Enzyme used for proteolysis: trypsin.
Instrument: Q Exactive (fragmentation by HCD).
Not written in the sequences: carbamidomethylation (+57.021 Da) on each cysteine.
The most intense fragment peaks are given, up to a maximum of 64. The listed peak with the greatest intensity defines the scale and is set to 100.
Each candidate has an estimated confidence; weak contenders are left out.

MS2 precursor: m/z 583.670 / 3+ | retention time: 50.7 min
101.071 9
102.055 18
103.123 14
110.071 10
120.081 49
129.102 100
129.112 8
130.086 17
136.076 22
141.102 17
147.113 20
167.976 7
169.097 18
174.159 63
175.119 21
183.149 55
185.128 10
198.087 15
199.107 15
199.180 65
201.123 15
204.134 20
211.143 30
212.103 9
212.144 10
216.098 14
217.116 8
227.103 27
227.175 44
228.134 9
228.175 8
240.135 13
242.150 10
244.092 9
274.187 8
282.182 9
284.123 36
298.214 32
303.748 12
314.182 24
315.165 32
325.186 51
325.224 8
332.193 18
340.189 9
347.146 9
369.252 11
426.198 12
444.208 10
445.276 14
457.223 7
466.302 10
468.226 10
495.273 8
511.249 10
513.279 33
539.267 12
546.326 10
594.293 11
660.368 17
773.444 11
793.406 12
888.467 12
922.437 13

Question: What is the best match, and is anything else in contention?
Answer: ILAAPINPADINTIQGK
Chance of being right: 0.99

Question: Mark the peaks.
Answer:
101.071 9 imm. Q
102.055 18 unassigned
103.123 14 unassigned
110.071 10 unassigned
120.081 49 unassigned
129.102 100 y1-H2O
129.112 8 unassigned
130.086 17 y1-NH3
136.076 22 unassigned
141.102 17 unassigned
147.113 20 y1
167.976 7 unassigned
169.097 18 unassigned
174.159 63 unassigned
175.119 21 unassigned
183.149 55 unassigned
185.128 10 unassigned
198.087 15 unassigned
199.107 15 unassigned
199.180 65 a2
201.123 15 unassigned
204.134 20 y2
211.143 30 unassigned
212.103 9 unassigned
212.144 10 unassigned
216.098 14 unassigned
217.116 8 unassigned
227.103 27 unassigned
227.175 44 b2
228.134 9 unassigned
228.175 8 unassigned
240.135 13 internal-AAP
242.150 10 unassigned
244.092 9 unassigned
274.187 8 unassigned
282.182 9 internal-API
284.123 36 internal-PAD
298.214 32 b3
303.748 12 unassigned
314.182 24 y3-H2O
315.165 32 y3-NH3
325.186 51 internal-PIN
325.224 8 unassigned
332.193 18 y3
340.189 9 unassigned
347.146 9 unassigned
369.252 11 b4
426.198 12 unassigned
444.208 10 internal-DINT
445.276 14 y4
457.223 7 unassigned
466.302 10 b5
468.226 10 unassigned
495.273 8 unassigned
511.249 10 internal-PADIN
513.279 33 unassigned
539.267 12 unassigned
546.326 10 y5
594.293 11 unassigned
660.368 17 y6
773.444 11 y7
793.406 12 unassigned
888.467 12 y8
922.437 13 unassigned

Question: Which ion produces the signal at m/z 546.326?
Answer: Peak m/z 546.326 -> y5: the last 5 residues (TIQGK), charge 1+.

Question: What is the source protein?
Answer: Enoyl-[acyl-carrier-protein] reductase, mitochondrial (Mecr, Q9V6U9), residues 57 to 73 (not unique: other genes encoding it, 1).

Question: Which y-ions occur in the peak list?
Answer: y1, y2, y3, y4, y5, y6, y7 and y8.